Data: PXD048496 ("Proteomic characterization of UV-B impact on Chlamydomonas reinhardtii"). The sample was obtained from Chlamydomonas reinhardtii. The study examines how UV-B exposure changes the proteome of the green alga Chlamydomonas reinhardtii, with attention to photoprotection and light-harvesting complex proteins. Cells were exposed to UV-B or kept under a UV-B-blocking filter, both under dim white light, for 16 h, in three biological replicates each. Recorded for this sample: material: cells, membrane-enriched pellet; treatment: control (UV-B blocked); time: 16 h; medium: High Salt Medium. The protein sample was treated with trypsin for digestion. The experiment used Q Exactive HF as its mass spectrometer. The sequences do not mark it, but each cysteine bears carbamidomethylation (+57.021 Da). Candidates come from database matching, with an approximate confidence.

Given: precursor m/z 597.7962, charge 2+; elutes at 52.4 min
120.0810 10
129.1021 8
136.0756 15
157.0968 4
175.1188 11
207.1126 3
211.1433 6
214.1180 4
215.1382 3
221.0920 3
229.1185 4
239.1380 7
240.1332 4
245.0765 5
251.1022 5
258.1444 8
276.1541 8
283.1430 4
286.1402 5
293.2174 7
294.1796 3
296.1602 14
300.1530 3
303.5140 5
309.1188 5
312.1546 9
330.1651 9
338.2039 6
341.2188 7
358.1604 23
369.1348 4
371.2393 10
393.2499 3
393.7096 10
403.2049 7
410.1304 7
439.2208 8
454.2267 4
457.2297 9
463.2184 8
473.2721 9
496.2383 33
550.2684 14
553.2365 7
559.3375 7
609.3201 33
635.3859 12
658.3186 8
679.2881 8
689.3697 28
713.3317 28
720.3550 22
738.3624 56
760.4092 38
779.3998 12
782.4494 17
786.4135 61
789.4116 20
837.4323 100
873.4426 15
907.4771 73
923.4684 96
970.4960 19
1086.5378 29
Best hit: (fo)-DTLVELGYEK - probable
Modified residues: formylation on the N-terminus
Calculated monoisotopic mass: 1193.5816 Da
Precursor error: -3.1 ppm
Explained intensity: 35%
Bond coverage: 7 of 9
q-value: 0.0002
Protein match: Elongation factor 3 (CHLRE_04g222700v5, A8ISZ1)
Protein positions: 854-863
Taxon: Chlamydomonas reinhardtii
Precursor neutral mass: 1193.578 Da
Identified fragments: 129.1021 (y1-H2O) | 136.0756 (imm. Y) | 245.0765 (b2) | 258.1444 (y2-H2O) | 276.1541 (y2) | 296.1602 (y5-H2O++) | 300.1530 (internal ELG) | 330.1651 (a3) | 358.1604 (b3) | 439.2208 (y3) | 457.2297 (b4) | 463.2184 (internal ELGY) | 496.2383 (y4) | 609.3201 (y5) | 720.3550 (y6-H2O) | 738.3624 (y6) | 837.4323 (y7)